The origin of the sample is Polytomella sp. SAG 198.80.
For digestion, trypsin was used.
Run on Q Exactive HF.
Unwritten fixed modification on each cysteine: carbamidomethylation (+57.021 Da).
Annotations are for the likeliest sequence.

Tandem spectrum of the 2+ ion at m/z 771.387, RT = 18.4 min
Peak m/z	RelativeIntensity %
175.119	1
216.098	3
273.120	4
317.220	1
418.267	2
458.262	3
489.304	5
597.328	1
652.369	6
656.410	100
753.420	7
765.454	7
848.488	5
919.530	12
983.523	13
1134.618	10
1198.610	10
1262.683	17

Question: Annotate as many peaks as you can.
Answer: {"317.220": "y3+", "418.267": "y4+", "489.304": "y5+", "652.369": "y6+", "765.454": "y7+", "983.523": "y9+", "1198.610": "y11+", "216.098": "b2+", "273.120": "b3+", "848.488": "y8-CH4SO+", "919.530": "y9-CH4SO+", "1134.618": "y11-CH4SO+", "1262.683": "y13-CH4SO+"}

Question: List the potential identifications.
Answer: SQGASQAM[Oxidation]LYATGLK (99%)